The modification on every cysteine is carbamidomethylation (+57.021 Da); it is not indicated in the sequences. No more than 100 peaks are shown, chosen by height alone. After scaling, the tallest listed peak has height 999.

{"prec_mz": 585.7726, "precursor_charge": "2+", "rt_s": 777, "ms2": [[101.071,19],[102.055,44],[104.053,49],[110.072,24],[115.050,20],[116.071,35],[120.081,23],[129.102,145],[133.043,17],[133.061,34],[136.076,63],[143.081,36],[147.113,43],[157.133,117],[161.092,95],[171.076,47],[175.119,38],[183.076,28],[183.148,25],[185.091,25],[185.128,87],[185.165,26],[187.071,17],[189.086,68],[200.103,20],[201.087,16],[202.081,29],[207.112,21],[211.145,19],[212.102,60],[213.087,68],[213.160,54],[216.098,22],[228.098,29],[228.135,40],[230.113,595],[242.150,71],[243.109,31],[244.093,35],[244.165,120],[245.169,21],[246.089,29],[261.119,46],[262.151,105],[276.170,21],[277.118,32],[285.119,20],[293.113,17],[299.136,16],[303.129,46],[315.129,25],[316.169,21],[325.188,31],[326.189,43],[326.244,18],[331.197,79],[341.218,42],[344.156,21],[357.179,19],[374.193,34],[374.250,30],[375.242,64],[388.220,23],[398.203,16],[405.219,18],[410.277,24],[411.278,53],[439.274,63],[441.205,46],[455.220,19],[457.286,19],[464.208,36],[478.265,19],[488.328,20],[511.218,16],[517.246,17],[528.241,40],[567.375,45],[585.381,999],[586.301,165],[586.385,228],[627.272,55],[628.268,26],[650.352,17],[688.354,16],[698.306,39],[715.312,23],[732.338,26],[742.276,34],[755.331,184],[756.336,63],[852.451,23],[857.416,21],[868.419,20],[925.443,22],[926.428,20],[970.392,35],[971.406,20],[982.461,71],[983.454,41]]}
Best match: TSGGLGAYSDSR, firm
Calculated monoisotopic mass: 1169.5313 Da
Cleavages seen: 9 of 11
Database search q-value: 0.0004
Peptide ends: one end was not made by the enzyme
Explained peaks:
- 136.076: imm Y
- 161.092: a2
- 171.076: b2-H2O
- 175.119: y1
- 189.086: b2
- 202.081: int(SGG)
- 228.098: b3-H2O
- 228.135: int(GGL)
- 242.150: int(LGA)
- 262.151: y2
- 285.119: b4-H2O
- 303.129: b4
- 398.203: b5-H2O
- 455.220: b6-H2O
- 464.208: y4
- 627.272: y5
- 698.306: y6
- 755.331: y7
- 756.336: y7 isotope
- 868.419: y8
- 925.443: y9
- 982.461: y10

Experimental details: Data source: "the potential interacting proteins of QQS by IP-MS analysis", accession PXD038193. Source species: Arabidopsis thaliana. The sample: material: anthers; time: flower stage 12-15; genotype: QQS overexpression (35S:QQS-GFP); extract: anti-GFP immunoprecipitation. Enzyme used for proteolysis: trypsin. Setup: LTQ, HCD.